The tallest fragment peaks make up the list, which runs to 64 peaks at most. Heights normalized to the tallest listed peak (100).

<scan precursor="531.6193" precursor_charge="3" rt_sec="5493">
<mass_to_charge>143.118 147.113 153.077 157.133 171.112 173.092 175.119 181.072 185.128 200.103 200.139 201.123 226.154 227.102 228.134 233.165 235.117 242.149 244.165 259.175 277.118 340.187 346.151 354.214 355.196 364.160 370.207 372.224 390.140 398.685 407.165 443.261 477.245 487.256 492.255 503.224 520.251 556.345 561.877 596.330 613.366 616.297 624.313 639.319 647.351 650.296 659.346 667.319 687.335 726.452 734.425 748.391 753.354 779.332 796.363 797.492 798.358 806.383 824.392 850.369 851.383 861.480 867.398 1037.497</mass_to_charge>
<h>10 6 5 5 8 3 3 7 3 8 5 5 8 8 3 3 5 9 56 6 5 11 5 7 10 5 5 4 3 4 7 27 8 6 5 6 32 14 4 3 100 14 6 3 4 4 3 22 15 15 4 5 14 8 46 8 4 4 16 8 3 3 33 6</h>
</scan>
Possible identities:
#1 [+43.0058]-HPELFEALGIAQPK (high, 99%)
Modified residues: carbamylation on the N-terminus
Formula: C73H113N19O21
Monoisotopic mass: 1591.8358 Da
Precursor error: +0.1 ppm
Explained intensity: 77%
From protein: 26S proteasome regulatory subunit 8 (PSMC5, P62195)
Location: 171-184
Protein's organism: Homo sapiens
Order not shown by the fragments: P2-E3
Assignments: {"y1": 147.113, "y2": 244.165, "y3": 372.224, "y4": 443.261, "y5": 556.345, "y6": 613.366, "y7": 726.452, "y8": 797.492, "b1": 181.072, "b3": 407.165, "b4": 520.251, "b5": 667.319, "b6": 796.363, "b6^2+": 398.685, "b7": 867.398, "b9": 1037.497, "y2-H2O": 226.154, "y3-H2O": 354.214, "y3-NH3": 355.196, "a1": 153.077, "a4": 492.255, "int(LG-CO)": 143.118, "int(AL-CO)": 157.133, "int(LG)": 171.112, "int(AL)": 185.128, "int(AQ)": 200.103, "int(PE)": 227.102, "int(ALG)": 242.149, "int(FE)": 277.118, "int(PEL)": 340.187, "int(GIAQ)": 370.207, "int(PELF)": 487.256, "int(PELFE)": 616.297, "int(PELFEA)": 687.335}

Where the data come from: The sample analysed here came from Homo sapiens. Experimental condition: strain: NB4; material: cells; medium: RPMI-1640; method: label-free nanoLC-MS/MS, Q Exactive, Top10 HCD. Proteins were digested with trypsin. The technique used to fragment the peptides was HCD.